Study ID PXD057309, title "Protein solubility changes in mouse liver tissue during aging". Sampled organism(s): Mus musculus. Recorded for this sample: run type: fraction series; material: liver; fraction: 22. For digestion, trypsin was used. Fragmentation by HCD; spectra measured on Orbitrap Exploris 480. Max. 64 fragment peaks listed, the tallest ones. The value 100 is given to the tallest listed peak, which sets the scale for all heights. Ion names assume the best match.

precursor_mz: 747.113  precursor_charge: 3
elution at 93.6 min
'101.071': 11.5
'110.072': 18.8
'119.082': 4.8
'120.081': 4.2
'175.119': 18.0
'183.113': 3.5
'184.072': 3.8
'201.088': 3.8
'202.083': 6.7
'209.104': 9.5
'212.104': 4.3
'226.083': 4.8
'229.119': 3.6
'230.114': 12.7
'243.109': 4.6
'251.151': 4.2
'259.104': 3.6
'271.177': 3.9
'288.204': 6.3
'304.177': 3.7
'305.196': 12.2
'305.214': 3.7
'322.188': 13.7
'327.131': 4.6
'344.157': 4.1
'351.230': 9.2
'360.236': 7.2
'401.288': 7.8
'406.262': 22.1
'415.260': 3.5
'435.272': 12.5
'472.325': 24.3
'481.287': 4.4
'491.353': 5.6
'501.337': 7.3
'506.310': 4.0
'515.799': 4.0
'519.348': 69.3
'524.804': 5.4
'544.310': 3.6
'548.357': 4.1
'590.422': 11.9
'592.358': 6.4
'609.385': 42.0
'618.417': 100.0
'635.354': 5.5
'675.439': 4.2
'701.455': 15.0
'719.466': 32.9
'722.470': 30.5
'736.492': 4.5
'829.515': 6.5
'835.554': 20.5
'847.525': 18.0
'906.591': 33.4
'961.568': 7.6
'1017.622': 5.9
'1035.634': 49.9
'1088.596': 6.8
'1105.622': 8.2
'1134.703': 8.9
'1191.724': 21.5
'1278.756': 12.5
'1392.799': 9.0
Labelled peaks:
mz,ion
175.119,y1
288.204,y2
401.288,y3
472.325,y4
609.385,y5
305.196,y5^2+
722.470,y6
835.554,y7
906.591,y8
1035.634,y9
1134.703,y10
1191.724,y11
1278.756,y12
1392.799,y13
406.262,b1
519.348,b2
618.417,b3
719.466,b4
847.525,b5
961.568,b6
1105.622,b8
271.177,y2-NH3
592.358,y5-NH3
1017.622,y9-H2O
501.337,b2-H2O
701.455,b4-H2O
829.515,b5-H2O
1088.596,b8-NH3
491.353,a2
590.422,a3
184.072,internal NS-H2O
201.088,internal EA
202.083,internal NS
209.104,internal HA
212.104,internal TQ-H2O
229.119,internal VE
230.114,internal TQ
243.109,internal QN
251.151,internal IH
259.104,internal NSG
322.188,internal IHA
344.157,internal TQN
435.272,internal ALIH
101.071,imm. Q
110.072,imm. H
305.214,whole tag
Sequences that fit: {"(tmtpro)-TLVTQNSGVEALIHAILR": 0.99}
Mods: a TMTpro tag on the N-terminus | Calculated mass: 2238.3021 Da | Matched intensity: 90% | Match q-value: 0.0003 | From protein: Junction plakoglobin (Jup, Q02257) | Residues: 427-444 | Taxon: Mus musculus | Measured neutral mass: 2238.317 Da | Order not shown by the fragments: none